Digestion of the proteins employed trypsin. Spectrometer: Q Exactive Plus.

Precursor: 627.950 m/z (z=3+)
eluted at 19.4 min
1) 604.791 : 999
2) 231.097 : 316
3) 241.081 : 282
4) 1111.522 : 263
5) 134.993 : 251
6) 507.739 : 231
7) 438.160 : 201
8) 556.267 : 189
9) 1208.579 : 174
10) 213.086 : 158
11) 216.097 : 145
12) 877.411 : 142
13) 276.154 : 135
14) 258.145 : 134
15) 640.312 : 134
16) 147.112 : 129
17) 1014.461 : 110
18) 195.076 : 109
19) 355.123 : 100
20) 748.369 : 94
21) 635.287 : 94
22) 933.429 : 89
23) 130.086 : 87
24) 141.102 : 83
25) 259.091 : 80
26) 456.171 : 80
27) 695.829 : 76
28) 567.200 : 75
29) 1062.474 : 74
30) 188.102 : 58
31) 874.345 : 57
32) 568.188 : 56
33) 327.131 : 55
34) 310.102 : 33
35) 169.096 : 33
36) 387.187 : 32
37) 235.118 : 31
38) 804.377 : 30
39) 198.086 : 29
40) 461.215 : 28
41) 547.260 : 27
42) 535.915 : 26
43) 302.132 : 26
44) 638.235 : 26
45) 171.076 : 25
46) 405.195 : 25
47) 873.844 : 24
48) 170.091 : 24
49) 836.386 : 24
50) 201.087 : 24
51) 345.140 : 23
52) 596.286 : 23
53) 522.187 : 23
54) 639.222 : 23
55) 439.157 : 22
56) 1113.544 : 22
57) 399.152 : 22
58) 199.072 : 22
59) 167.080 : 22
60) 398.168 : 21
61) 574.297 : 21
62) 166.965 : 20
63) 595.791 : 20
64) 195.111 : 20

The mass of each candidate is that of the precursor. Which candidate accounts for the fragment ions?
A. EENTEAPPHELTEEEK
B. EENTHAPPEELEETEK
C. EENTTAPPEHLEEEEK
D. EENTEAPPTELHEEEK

A, i.e. EENTEAPPHELTEEEK. Per candidate, the matched b and y ions number 14 for A, 6 for B, 4 for C and 11 for D.

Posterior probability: 99%
Peak labels: 147.112 = y1; 276.154 = y2; 405.195 = y3; 635.287 = y5; 748.369 = y6; 877.411 = y7; 1014.461 = y8; 507.739 = y8^2; 1111.522 = y9; 556.267 = y9^2; 1208.579 = y10; 604.791 = y10^2; 640.312 = y11^2; 259.091 = b2; 130.086 = y1-17; 258.145 = y2-18; 387.187 = y3-18; 547.260 = y9-18^2; 595.791 = y10-18^2; 695.829 = y12-18^2; 241.081 = b2-18; 355.123 = b3-18; 456.171 = b4-18; 231.097 = a2; 345.140 = a3; 141.102 = int AP-28; 169.096 = int AP; 188.102 = int NT-28; 195.111 = int PP; 198.086 = int NT-18; 201.087 = int EA; 216.097 = int NT; 235.118 = int PH; 302.132 = int TEA; 461.215 = int PPHE; 574.297 = int PPHEL